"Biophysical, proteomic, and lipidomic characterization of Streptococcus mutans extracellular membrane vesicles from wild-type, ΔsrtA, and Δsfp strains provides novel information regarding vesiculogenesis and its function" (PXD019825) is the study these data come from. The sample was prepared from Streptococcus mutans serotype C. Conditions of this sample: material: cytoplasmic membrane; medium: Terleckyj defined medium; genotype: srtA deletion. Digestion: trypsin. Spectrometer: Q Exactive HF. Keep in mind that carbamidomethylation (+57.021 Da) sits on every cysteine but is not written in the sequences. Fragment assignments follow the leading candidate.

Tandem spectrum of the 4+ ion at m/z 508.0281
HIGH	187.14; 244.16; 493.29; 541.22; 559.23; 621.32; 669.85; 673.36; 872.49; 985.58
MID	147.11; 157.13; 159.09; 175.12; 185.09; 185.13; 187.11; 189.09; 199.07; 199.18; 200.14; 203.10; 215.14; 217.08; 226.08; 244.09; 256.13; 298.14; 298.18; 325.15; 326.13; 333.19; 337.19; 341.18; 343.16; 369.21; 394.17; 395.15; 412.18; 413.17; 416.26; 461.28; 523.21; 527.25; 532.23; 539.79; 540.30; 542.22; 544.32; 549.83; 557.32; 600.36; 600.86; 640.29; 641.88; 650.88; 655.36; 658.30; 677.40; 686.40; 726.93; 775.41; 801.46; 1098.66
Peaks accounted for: 147.11 is y_1, 333.19 is y_2, 461.28 is y_3, 673.36 is y_5, 337.19 is y_5 2+, 801.46 is y_6, 872.49 is y_7, 985.58 is y_8, 493.29 is y_8 2+, 1098.66 is y_9, 549.83 is y_9 2+, 600.36 is y_10 2+, 650.88 is y_11 2+, 686.40 is y_12 2+, 244.09 is b_2, 343.16 is b_3, 559.23 is b_5, 658.30 is b_6, 655.36 is y_5-H2O, 641.88 is y_11-H2O 2+, 677.40 is y_12-H2O 2+, 726.93 is y_13-H2O 2+, 226.08 is b_2-H2O, 325.15 is b_3-H2O, 326.13 is b_3-NH3, 412.18 is b_4-H2O, 413.17 is b_4-NH3, 541.22 is b_5-H2O, 640.29 is b_6-H2O, 157.13 is int. LA-CO, 185.09 is int. TT-H2O, 185.13 is int. LA, 187.11 is int. VS, 187.14 is int. TI-CO, 189.09 is int. SE-CO, 199.07 is int. SE-H2O, 200.14 is int. AK, 203.10 is int. TT, 215.14 is int. TI, 217.08 is int. SE, 341.18 is int. KPD, 527.25 is int. PDKW, 159.09 is W immonium
Shortlist:
1) QDVSEVATTILAKPDKWK: 99%
Formula: C91H149N23O29; Mass error: -2.9 ppm; Matched intensity: 71%; Taxon: Streptococcus mutans; Measured neutral mass: 2028.083 Da